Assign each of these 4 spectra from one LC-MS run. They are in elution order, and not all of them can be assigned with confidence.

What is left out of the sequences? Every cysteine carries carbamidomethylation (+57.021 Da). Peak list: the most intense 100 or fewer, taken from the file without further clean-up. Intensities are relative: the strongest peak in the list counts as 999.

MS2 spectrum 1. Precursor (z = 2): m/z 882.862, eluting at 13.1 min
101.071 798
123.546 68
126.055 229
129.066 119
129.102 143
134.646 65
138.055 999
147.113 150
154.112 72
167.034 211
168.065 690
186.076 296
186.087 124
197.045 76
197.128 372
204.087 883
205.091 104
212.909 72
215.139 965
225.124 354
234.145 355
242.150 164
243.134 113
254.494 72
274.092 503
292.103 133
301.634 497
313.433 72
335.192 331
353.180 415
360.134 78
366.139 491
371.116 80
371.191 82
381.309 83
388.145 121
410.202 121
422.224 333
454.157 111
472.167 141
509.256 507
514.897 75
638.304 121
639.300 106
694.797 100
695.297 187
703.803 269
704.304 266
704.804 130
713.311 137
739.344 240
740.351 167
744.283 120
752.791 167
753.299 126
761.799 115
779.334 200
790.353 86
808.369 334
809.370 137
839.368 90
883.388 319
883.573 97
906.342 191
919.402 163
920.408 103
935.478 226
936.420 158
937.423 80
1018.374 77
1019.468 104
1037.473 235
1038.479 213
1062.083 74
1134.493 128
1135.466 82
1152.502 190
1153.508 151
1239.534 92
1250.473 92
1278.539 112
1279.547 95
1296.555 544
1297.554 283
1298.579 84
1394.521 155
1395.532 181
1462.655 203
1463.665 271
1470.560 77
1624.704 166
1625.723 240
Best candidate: EIQGSDTQS(+79.97)TESSTSK
Reliability: 99%
Lower-ranked matches: none
Elemental formula: C65H110N19O36P | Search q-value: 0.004
Annotated peaks: y1 +K 147.113 | y2 +S 234.145 | y3 +T 335.192 | y4 +S 422.224 | y5 +S 509.256 | y6 +E 638.304 | y7 +T 739.344 | y8 +S(+79.97) 906.342 | y11 +DTQ 1250.473 | y13 +GS 1394.521 | y14++ +Q 761.799 | b2 +EI 243.134 | b3 +Q 371.191 | y1-H2O 129.102 | y8-H3PO4 808.369 | y9-H3PO4 936.420 | y10-H3PO4 1037.473 | y11-H3PO4 1152.502 | y12-H3PO4 1239.534 | y13-H3PO4 1296.555 | y14-H2O++ 752.791 | b2-H2O 225.124 | b3-H2O 353.180 | b4-H2O 410.202 | b7-H2O 713.311 | a2 215.139 | int(QGSD) 388.145 | Q immonium 101.071 | y7 M+1 740.351 | y14-H2O++ M+1 753.299 | y8-H3PO4 M+1 809.370 | y9-H3PO4 M+1 937.423 | y10-H3PO4 M+1 1038.479 | y11-H3PO4 M+1 1153.508 | y13-H3PO4 M+1 1297.554 | y13 M+1 1395.532

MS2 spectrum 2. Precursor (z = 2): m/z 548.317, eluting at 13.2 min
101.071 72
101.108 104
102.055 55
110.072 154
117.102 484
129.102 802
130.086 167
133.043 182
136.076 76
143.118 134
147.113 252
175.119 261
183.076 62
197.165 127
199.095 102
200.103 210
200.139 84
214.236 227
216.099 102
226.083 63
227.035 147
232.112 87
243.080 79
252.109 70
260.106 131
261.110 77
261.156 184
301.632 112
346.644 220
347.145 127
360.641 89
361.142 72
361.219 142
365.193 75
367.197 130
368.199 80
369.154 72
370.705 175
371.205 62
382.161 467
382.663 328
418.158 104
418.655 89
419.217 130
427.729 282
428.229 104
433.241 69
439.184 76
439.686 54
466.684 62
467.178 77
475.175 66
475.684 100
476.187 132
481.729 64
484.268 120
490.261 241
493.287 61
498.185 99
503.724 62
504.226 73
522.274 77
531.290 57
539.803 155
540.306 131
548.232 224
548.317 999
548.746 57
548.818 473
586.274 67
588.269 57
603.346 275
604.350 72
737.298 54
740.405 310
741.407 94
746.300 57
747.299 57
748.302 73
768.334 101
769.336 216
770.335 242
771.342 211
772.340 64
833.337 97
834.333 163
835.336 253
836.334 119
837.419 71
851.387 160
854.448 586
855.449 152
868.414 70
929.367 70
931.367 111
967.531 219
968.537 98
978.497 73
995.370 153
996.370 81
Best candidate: KINHIESVR
Reliability: 99%
Lower-ranked matches: none
Elemental formula: C47H82N16O14 | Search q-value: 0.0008
Annotated peaks: y1 +R 175.119 | y3 +SV 361.219 | y4 +E 490.261 | y5 +I 603.346 | y6 +H 740.405 | y6++ 370.705 | y7 +N 854.448 | y7++ 427.729 | y8 +I 967.531 | y8++ 484.268 | b4 493.287 | y7-NH3 837.419 | y7-NH3++ 419.217 | a1 101.108 | prec-NH3++ 539.803 | prec++ 548.317 | int(INH) 365.193 | E immonium 102.055 | H immonium 110.072 | y6++ M+1 371.205 | y7++ M+1 428.229 | prec-NH3++ M+1 540.306 | prec++ M+1 548.818 | y5 M+1 604.350 | y6 M+1 741.407 | y7 M+1 855.449 | y8 M+1 968.537

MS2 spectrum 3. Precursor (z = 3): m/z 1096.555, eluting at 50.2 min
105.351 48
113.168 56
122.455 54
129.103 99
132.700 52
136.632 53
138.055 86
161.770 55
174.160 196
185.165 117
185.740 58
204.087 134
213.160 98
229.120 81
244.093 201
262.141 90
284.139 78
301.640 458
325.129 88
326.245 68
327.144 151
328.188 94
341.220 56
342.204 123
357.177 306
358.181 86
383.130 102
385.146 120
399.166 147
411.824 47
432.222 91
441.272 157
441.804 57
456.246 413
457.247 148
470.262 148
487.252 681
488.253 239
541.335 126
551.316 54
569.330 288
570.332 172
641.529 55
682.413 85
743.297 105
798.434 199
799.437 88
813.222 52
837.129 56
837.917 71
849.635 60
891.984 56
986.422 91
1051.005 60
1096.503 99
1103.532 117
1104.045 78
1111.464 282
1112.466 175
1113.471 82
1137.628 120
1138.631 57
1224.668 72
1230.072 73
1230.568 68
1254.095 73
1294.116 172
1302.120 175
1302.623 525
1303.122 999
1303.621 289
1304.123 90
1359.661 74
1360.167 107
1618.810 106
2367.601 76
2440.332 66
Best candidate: VIQDLIPWDAGTDSGVTYESPNKPTIPQDK selected as M+3
Reliability: 90%
Lower-ranked matches: none
Elemental formula: C146H226N36O50
Annotated peaks: y2 +DK 262.141 | y4 +PQ 487.252 | y7 +PTI 798.434 | y10 +PNK 1137.628 | y11 +S 1224.668 | y24++ 1302.120 | b2 +VI 213.160 | b3 +Q 341.220 | b4 +D 456.246 | b5 +L 569.330 | b6 +I 682.413 | y1-H2O 129.103 | b5-H2O 551.316 | a2 185.165 | a5 541.335 | int(DAG) 244.093 | int(DLI) 342.204 | int(IQD) 357.177 | int(PWD) 399.166 | int(IQDL) 470.262 | int(IQD) M+1 358.181 | b4 M+1 457.247 | y4 M+1 488.253 | b5 M+1 570.332 | y7 M+1 799.437 | y10 M+1 1138.631 | y24++ M+1 1302.623 | y24++ M+2 1303.122 | y24++ M+3 1303.621

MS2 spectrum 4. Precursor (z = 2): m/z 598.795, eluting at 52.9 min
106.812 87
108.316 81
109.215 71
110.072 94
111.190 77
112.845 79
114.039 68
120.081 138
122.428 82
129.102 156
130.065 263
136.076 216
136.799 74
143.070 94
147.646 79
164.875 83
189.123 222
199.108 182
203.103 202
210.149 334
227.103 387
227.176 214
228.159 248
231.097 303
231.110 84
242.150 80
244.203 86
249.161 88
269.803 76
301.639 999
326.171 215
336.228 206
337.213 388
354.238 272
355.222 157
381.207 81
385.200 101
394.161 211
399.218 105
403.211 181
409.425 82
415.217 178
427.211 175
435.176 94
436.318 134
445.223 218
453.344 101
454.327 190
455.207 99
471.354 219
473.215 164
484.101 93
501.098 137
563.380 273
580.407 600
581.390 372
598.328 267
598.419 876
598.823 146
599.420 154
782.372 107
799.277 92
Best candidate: TEYIQFPEVA
Reliability: 50%
Lower-ranked matches: anything else (confidence 50%)
Annotated peaks: y2 +VA 189.123 | y4 +PE 415.217 | b2 +TE 231.097 | b3 +Y 394.161 | b6 +IQF 782.372 | a2 203.103 | F immonium 120.081 | Y immonium 136.076

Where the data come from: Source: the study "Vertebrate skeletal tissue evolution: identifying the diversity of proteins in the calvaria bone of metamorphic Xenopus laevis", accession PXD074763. Biological source: Xenopus laevis. Protease used: trypsin. Mass spectrometer Q Exactive HF-X, fragmentation HCD.